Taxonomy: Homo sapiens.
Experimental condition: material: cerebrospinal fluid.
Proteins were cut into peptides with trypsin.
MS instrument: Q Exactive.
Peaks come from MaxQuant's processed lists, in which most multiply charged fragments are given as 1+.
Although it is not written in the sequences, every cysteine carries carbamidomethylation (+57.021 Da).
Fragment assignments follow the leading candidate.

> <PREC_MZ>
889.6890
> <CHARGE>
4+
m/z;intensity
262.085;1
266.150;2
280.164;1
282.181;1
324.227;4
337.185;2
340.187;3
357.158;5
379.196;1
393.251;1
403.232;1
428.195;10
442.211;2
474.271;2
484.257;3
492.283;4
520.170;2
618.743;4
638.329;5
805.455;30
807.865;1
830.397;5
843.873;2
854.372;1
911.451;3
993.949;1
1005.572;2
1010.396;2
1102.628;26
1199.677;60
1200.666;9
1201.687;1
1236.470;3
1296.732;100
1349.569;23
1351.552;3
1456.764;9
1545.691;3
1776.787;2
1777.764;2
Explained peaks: {"805.455": "y7", "403.232": "y7++", "1005.572": "y9 +SI", "1102.628": "y10 +P", "1199.677": "y11 +P", "1296.732": "y12 +P", "1456.764": "y13 +C", "262.085": "b2 +CT", "520.170": "b4 +EE", "1010.396": "b8", "1236.470": "b10 +PE", "618.743": "b10++", "1349.569": "b11 +L", "1545.691": "b13 +PV", "993.949": "b17++", "282.181": "internal API", "324.227": "internal PII", "340.187": "internal PEL", "357.158": "internal PVC", "379.196": "internal PPPS", "428.195": "internal PVCA", "442.211": "internal CAPI", "484.257": "internal PIIC", "492.283": "internal PPPSI", "638.329": "internal PVCAPI"}
Interpretation: CTEEGKW(diox)SPELPVCAPIICPPPSIPTFATLR
Assignment confidence: weak